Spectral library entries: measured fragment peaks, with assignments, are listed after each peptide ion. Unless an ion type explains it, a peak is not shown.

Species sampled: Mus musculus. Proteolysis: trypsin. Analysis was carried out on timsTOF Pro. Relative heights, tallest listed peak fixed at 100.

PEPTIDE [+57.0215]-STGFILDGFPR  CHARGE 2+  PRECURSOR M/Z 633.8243
* m/z 218.111 intensiteit 2 "a2"
* m/z 228.094 intensiteit 3 "b2-H2O"
* m/z 246.111 intensiteit 6 "b2"
* m/z 255.144 intensiteit 3 "y2-NH3"
* m/z 272.172 intensiteit 3 "y2"
* m/z 285.117 intensiteit 11 "b3-H2O"
* m/z 303.128 intensiteit 8 "b3"
* m/z 306.146 intensiteit 3 "int(TGF)"
* m/z 433.205 intensiteit 2 "int(LDGF)"
* m/z 450.197 intensiteit 9 "b4"
* m/z 476.259 intensiteit 29 "y4"
* m/z 552.790 intensiteit 3 "y10-H2O 2+"
* m/z 573.279 intensiteit 2 "y5-H2O"
* m/z 591.284 intensiteit 46 "y5"
* m/z 704.370 intensiteit 100 "y6"
* m/z 791.392 intensiteit 2 "b7"
* m/z 817.456 intensiteit 32 "y7"
* m/z 964.525 intensiteit 29 "y8"
* m/z 1021.541 intensiteit 97 "y9"
* m/z 1122.590 intensiteit 9 "y10"
Conf.: good

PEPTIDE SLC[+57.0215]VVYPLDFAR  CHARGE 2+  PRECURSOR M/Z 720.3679
* m/z 232.110 intensiteit 12 "int(C[+57.0215]V-CO)"
* m/z 260.105 intensiteit 9 "int(C[+57.0215]V)"
* m/z 359.172 intensiteit 8 "int(C[+57.0215]VV)"
* m/z 361.149 intensiteit 51 "b3"
* m/z 442.210 intensiteit 7 "b4-H2O"
* m/z 460.220 intensiteit 13 "b4"
* m/z 531.299 intensiteit 5 "y9-H2O 2+"
* m/z 559.287 intensiteit 15 "b5"
* m/z 621.339 intensiteit 13 "y5"
* m/z 701.355 intensiteit 11 "y6-NH3"
* m/z 718.386 intensiteit 100 "y6"
* m/z 881.457 intensiteit 47 "y7"
* m/z 932.475 intensiteit 6 "b8"
* m/z 980.515 intensiteit 99 "y8"
* m/z 1079.580 intensiteit 16 "y9"
* m/z 1222.591 intensiteit 6 "y10-NH3"
* m/z 1239.609 intensiteit 19 "y10"
Conf.: firm